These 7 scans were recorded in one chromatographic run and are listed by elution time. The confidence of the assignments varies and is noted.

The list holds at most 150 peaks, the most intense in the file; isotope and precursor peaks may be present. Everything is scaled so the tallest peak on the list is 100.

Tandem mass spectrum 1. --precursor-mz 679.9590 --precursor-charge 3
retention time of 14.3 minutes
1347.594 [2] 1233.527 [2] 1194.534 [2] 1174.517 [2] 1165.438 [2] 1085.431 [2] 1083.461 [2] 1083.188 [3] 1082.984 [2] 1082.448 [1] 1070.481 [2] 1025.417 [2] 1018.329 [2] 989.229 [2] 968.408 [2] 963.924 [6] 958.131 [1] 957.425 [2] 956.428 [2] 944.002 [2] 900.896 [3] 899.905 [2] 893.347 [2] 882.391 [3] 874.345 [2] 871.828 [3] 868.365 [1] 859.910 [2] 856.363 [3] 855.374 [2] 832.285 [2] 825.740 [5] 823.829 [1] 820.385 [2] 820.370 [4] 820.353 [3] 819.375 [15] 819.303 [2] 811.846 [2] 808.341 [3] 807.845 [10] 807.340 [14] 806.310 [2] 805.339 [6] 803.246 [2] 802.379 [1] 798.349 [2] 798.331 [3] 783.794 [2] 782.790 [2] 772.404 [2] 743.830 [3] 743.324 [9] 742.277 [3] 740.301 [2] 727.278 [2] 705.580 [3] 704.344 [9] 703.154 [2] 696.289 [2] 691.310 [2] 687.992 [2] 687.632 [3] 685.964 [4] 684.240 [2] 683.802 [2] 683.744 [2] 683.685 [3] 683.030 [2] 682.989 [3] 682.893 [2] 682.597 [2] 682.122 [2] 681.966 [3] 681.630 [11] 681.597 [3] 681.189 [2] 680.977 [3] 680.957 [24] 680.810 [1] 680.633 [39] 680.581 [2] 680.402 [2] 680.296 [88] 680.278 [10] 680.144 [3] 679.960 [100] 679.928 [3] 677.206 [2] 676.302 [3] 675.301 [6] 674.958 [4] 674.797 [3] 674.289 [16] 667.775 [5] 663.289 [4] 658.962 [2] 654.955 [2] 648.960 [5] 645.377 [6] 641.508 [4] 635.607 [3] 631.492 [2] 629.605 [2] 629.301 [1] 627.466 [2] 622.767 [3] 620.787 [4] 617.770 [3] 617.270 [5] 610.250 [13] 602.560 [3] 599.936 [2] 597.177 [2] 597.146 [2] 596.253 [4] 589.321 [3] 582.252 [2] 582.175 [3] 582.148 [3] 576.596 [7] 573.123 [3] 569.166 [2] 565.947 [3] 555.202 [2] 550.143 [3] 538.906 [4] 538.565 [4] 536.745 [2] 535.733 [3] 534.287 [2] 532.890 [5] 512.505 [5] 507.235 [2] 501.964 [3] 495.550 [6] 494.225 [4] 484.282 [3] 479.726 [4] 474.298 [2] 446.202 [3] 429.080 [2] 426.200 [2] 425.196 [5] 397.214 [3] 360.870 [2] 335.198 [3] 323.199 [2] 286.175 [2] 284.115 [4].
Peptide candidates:
#1 (pyro)-EEAIEHNYGGHDDDLSVR | very likely
Annotated peaks: b4 425.196, b4 isotope 426.200, y4 474.298, y9++ 507.235, y10++ 535.733, y5 589.321, y16+++ 599.936, b11++ 610.250, y11++ 617.270, y11++ isotope 617.770, b12++ 667.775, y12++ 674.289, y12++ isotope 674.797, precursor+++ 679.960, precursor+++ isotope 680.296, precursor+++ 2nd isotope 680.633, b6 691.310, y6 704.344, b14++ 782.790, y14-H2O++ 798.349, b7 805.339, y14++ 807.340, y14++ isotope 807.845, y14++ 2nd isotope 808.341, y7 819.375, y7 isotope 820.385, y15-NH3++ 855.374, b16-NH3++ 874.345, y8 956.428, y8 isotope 957.425, y17++ 963.924, b8 968.408, b9 1025.417, y10 1070.481, b10 1082.448, y11 1233.527, y12 1347.594

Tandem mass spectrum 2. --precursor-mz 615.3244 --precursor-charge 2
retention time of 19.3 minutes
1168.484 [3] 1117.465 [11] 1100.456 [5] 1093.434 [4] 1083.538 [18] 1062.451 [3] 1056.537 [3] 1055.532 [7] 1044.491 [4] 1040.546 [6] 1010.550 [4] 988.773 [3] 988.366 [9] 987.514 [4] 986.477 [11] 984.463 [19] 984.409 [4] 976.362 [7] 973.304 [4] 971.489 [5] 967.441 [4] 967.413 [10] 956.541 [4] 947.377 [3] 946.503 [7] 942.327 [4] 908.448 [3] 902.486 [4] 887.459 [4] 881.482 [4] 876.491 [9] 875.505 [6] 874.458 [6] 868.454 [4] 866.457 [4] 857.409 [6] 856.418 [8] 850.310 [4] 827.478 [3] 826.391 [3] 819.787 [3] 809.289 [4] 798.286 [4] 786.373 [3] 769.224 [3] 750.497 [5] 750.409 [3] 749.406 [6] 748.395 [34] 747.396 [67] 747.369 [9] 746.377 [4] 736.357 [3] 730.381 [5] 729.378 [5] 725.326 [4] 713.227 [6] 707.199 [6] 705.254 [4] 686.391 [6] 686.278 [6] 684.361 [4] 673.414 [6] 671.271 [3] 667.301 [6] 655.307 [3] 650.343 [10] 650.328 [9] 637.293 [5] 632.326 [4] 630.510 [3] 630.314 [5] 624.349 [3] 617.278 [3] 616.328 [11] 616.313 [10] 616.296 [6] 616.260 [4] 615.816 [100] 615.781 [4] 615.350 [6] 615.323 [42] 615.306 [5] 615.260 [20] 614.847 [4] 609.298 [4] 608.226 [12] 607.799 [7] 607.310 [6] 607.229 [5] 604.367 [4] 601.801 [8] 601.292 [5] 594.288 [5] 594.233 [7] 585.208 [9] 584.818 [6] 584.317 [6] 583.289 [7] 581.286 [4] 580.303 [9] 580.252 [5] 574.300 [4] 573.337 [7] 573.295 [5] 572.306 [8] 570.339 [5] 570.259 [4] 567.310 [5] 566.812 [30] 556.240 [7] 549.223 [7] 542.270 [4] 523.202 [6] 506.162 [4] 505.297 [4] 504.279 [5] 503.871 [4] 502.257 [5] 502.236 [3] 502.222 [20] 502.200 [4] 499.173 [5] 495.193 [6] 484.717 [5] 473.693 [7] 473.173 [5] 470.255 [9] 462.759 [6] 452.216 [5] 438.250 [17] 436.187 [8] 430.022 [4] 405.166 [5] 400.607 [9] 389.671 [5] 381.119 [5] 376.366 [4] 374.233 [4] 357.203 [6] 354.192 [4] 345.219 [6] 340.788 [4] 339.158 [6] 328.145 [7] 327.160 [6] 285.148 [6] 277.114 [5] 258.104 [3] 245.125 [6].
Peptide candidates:
#1 D(-h2o)SGLKPFEQVK | very likely
Annotated peaks: y3-NH3 357.203, y3 374.233, y7++ 438.250, int. PFEQ 502.222, int. KPFE 502.257, b10++ 542.270, y10++ 566.812, y10++ isotope 567.310, b6 580.303, int. PFEQV 601.292, precursor++ 615.323, y5-H2O 632.326, y5 650.343, y6-H2O 729.378, y6-NH3 730.381, y6 747.396, y6 isotope 748.395, b8 856.418, y7 875.505, b9-NH3 967.441, b9 984.463, b10 1083.538

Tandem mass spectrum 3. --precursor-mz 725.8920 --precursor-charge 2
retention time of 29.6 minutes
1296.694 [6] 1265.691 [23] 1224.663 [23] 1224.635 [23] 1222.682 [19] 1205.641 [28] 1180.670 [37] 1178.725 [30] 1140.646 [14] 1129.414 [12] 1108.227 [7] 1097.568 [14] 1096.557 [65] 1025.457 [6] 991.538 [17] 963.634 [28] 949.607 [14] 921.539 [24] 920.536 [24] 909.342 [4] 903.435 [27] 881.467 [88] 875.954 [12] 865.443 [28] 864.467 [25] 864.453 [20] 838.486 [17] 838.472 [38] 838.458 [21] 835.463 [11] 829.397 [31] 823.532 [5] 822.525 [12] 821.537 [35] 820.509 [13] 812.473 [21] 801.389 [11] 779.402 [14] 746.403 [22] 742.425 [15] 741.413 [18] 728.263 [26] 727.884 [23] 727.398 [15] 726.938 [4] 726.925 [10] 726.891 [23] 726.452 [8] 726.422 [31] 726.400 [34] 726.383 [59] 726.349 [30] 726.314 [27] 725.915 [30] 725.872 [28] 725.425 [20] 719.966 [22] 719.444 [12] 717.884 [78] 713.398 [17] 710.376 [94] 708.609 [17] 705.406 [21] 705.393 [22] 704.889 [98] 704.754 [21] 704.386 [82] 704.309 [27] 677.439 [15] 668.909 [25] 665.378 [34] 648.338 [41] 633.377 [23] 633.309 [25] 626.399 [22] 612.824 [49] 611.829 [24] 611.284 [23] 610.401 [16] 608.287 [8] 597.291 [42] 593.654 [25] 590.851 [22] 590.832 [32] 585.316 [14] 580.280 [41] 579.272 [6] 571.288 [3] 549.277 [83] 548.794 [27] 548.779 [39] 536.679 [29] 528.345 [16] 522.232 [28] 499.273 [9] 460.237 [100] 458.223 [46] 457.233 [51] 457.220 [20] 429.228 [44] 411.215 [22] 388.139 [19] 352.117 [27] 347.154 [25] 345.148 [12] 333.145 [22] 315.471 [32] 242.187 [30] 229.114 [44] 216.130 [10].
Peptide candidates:
#1 IDDLIK(carb)LHPESK | very likely
Annotated peaks: y2-H2O 216.130, b2 229.114, a4 429.228, b4 457.233, y4 460.237, y5-H2O 579.272, y5-NH3 580.280, y5 597.291, y10++ 611.829, y6 710.376, b6 741.413, y7-NH3 864.453, y7 881.467, b8 991.538, y10-NH3 1205.641, y10 1222.682

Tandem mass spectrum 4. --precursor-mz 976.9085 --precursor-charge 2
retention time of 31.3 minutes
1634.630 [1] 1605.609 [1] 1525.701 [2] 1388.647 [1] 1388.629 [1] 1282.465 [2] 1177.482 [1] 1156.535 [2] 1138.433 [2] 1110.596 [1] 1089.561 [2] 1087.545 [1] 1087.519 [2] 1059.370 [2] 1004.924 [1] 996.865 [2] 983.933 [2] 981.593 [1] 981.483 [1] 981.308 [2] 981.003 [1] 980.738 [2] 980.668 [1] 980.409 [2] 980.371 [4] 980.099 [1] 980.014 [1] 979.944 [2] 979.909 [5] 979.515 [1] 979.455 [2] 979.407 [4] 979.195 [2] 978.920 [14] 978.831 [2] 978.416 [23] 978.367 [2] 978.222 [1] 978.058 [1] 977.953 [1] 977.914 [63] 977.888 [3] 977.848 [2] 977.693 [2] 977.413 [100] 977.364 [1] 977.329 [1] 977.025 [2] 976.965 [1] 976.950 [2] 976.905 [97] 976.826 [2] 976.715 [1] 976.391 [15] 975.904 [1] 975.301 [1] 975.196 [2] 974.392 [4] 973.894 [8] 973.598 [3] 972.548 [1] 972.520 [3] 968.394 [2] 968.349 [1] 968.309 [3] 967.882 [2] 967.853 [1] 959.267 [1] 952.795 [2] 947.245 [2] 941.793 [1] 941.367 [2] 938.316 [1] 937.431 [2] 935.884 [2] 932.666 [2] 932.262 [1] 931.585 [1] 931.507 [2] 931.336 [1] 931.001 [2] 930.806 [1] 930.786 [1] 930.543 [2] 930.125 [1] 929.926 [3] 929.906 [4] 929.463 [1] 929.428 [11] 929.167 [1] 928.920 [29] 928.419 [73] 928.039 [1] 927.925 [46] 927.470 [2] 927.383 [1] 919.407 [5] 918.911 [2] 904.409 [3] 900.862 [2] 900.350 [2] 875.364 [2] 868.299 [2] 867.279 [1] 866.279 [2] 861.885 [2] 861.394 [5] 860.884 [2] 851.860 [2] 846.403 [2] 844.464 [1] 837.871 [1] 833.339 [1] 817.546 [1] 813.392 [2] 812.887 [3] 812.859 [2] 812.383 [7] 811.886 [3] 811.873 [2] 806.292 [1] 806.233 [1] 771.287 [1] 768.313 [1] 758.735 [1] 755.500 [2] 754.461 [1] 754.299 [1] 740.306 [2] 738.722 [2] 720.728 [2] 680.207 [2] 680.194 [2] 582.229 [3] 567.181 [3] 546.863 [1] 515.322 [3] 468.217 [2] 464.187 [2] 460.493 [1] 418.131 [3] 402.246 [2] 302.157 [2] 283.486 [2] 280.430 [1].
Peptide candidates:
#1 YS(ph)PHDWDQSNQLQVR | likely
Annotated peaks: y3 402.246, y4 515.322, b5-H3PO4 582.229, b5 680.207, b6-H3PO4 768.313, y13++ 811.886, y7 844.464, y14-H3PO4++ 846.403, b6 866.279, b6 isotope 867.279, precursor-H3PO4++ 927.925, precursor-H3PO4++ isotope 928.419, precursor-H3PO4++ 2nd isotope 928.920, precursor-H3PO4++ 3rd isotope 929.428, y8 972.520, b7 981.308, y9 1087.545, y11 1388.629, y12 1525.701

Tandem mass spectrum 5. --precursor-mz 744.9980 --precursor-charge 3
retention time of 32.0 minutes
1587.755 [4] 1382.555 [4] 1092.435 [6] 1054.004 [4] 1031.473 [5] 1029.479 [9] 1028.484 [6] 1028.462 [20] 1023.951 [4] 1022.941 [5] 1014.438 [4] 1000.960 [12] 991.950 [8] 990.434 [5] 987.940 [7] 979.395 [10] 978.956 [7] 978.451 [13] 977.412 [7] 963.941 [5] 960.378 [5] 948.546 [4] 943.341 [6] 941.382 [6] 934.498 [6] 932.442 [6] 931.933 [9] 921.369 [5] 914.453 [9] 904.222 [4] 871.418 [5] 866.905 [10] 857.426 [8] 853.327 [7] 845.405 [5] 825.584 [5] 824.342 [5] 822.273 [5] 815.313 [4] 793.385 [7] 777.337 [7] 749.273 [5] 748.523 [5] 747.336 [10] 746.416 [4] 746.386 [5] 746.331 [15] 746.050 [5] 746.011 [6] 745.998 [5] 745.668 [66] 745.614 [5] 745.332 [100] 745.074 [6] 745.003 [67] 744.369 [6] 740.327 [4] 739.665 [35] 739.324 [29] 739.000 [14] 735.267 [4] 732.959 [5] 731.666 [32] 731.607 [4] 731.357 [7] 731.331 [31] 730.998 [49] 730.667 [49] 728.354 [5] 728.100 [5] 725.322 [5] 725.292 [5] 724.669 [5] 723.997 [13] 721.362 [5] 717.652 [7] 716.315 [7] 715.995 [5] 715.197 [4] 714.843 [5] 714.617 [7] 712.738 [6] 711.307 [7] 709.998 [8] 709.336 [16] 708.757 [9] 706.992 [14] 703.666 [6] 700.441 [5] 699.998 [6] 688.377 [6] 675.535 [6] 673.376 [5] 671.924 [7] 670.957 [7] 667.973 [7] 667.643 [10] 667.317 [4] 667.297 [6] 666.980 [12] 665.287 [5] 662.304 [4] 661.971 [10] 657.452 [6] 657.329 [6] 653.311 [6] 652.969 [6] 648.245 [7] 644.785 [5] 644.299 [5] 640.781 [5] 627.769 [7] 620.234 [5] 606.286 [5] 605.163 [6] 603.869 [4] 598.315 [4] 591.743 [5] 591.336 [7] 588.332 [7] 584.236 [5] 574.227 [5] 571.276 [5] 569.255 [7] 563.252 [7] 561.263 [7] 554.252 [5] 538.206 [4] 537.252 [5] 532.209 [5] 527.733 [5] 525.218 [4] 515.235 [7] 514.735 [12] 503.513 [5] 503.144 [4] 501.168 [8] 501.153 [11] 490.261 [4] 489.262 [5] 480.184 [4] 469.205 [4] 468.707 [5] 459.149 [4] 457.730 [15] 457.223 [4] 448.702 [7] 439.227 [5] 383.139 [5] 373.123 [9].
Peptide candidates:
#1 SM(ox)HEFSAK(carb)DIDGHMVNLDK | toss-up
Annotated peaks: y8++ 457.223, y4 489.262, b4 501.168, y9++ 514.735, y9++ isotope 515.235, b9-NH3++ 538.206, y10++ 571.276, y5 588.332, b5 648.245, y17+++ 666.980, y17+++ isotope 667.317, y18+++ 715.995, b6 735.267, precursor-H2O+++ 739.000, precursor-NH3+++ 739.324, precursor-NH3+++ isotope 739.665, precursor+++ 745.003, precursor+++ isotope 745.332, precursor+++ 2nd isotope 745.668, precursor+++ 3rd isotope 745.998, y14++ 793.385, y15++ 866.905, b16-NH3++ 921.369, b8-NH3 960.378, b8 977.412, y9 1028.484, b9 1092.435

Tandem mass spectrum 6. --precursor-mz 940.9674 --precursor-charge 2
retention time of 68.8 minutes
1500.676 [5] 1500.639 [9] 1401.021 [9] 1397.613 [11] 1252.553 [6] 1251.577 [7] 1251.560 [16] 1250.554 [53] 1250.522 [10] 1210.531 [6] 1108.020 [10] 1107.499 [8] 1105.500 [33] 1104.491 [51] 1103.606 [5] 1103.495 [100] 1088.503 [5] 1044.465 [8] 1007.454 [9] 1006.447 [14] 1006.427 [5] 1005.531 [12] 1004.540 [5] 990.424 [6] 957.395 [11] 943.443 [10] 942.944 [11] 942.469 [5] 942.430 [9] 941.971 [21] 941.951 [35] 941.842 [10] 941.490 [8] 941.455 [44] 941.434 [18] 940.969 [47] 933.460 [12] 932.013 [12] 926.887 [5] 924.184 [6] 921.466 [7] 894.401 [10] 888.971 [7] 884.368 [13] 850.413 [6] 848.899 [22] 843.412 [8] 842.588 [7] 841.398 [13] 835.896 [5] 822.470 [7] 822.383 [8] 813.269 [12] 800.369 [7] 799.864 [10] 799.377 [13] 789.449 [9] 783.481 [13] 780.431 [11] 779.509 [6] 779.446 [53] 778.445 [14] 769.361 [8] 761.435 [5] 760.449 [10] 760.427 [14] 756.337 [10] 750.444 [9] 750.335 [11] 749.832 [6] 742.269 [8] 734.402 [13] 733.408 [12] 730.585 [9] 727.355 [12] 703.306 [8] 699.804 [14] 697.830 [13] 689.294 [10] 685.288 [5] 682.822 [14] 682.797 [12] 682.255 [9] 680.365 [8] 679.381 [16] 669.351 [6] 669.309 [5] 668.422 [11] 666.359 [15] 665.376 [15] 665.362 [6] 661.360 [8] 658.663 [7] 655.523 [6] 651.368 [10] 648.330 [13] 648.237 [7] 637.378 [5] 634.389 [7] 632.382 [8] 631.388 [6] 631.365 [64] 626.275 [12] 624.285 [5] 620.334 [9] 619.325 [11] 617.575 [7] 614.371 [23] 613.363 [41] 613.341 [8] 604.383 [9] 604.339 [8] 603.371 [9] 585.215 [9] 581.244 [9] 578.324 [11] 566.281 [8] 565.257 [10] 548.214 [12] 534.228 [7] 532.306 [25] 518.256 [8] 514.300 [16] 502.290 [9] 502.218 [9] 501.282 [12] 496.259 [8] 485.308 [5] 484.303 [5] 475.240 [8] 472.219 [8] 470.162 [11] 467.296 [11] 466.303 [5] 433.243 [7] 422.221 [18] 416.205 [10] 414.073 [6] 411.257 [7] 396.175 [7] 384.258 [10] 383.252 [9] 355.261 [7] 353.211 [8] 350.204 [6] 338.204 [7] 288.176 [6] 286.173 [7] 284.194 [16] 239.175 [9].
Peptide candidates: unknown

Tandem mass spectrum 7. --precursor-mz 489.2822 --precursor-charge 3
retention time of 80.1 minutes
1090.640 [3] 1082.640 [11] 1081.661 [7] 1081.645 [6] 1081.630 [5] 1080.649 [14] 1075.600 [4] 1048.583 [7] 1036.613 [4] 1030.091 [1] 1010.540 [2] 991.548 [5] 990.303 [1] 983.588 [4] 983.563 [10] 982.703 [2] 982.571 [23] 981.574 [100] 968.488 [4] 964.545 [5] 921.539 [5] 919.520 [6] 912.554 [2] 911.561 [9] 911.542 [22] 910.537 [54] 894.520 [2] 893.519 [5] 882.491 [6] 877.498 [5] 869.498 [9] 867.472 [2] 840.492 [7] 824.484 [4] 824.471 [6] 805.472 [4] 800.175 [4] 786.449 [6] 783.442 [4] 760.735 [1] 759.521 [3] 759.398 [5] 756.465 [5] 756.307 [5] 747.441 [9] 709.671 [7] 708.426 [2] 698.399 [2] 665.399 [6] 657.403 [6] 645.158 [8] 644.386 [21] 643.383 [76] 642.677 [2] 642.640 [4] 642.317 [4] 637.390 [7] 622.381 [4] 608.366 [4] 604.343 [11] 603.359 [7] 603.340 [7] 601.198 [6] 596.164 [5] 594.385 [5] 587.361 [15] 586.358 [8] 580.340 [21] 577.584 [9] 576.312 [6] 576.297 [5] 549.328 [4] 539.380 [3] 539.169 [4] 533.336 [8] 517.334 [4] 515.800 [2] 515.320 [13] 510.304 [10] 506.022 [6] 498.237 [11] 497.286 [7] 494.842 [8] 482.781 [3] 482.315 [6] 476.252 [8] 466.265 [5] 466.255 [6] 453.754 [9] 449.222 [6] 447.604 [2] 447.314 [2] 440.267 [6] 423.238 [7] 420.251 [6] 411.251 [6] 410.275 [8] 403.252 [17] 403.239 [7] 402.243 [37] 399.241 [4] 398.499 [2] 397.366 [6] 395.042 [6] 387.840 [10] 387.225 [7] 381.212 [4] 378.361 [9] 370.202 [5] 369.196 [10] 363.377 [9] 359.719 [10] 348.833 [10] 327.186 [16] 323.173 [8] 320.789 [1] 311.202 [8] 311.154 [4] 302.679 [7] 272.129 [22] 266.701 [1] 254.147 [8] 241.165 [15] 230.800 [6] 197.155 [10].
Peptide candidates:
#1 SANLVAAT(-h2o)LGAILNR | very likely
Annotated peaks: int. T(-h2o)LG 254.147, y2-NH3 272.129, y3 402.243, y8-H2O++ 411.251, y8++ 420.251, y10-NH3++ 482.781, y4 515.320, y5 586.358, y6 643.383, y6 isotope 644.386, y7 756.465, y9-NH3 893.519, y9-NH3 isotope 894.520, y9 910.537, y9 isotope 911.542, y10-NH3 964.545, y10 981.574, y10 isotope 982.571, y11 1080.649, y11 isotope 1081.645, y11 isotope 1081.661

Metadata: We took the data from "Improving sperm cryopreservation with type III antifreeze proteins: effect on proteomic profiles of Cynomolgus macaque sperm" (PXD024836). The study asks how antifreeze protein III (AFP III) protects cynomolgus macaque sperm during cryopreservation. Sperm proteomes of three groups were compared: fresh sperm, sperm frozen-thawed without AFP III, and sperm frozen-thawed with 0.1 µg/ml AFP III. Washed sperm were sonicated in lysis buffer, and protein was quantified by BCA and digested with trypsin. Peptides were separated on a 25 cm C18 column with a nanoElute UHPLC and analysed label-free on a timsTOF Pro in PASEF mode. Sample conditions: organism: Macaca fascicularis; material: sperm. The proteins had been digested by trypsin. Which instrument? timsTOF Pro.